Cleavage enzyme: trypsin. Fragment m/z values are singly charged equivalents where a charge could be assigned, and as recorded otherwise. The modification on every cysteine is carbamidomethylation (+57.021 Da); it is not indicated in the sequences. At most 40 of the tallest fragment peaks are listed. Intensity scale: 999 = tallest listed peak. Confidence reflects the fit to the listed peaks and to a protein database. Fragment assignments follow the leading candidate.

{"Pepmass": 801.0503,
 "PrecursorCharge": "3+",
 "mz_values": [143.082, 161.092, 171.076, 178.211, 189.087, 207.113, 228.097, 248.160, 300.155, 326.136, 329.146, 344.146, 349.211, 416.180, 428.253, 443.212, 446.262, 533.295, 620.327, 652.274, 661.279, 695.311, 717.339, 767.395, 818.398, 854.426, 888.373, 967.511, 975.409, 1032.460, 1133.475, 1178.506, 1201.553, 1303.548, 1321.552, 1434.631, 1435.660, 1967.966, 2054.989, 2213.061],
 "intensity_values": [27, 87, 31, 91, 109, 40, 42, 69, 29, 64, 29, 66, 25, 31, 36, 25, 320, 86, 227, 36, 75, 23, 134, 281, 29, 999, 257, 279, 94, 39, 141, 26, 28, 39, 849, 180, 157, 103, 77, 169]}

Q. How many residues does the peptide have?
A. Number of residues: 23.

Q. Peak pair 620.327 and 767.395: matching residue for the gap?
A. The match is phenylalanine (F): gap 147.068, residue mass 147.068.

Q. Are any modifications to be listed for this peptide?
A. No, nothing to report.

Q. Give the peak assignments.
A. y8 = 854.426 | b13 = 1321.552 | y4 = 446.262 | y7 = 767.395 | y9 = 967.511 | y6 = 620.327 | b14 = 1434.631 | y21 = 2213.061 | b2 = 189.087 | y18 = 1967.966 | a2 = 161.092 | y5 = 533.295 | y19 = 2054.989 | b13²⁺ = 661.279 | y2 = 248.160 | b3-H2O = 228.097 | b13-H2O = 1303.548 | b10 = 1032.460 | y4-H2O = 428.253 | b13-H2O²⁺ = 652.274 | b5-H2O = 416.180 | b2-H2O = 171.076 | internal PTT = 300.155 | b4-H2O = 329.146 | b9-H2O²⁺ = 443.212 | y3 = 349.211

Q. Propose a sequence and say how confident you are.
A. STGTSPTRDESSDLISFSSPTTK, probability 99%

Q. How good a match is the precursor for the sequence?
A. The theoretical value, m/z 801.0504, yields a relative error of -0.1 ppm.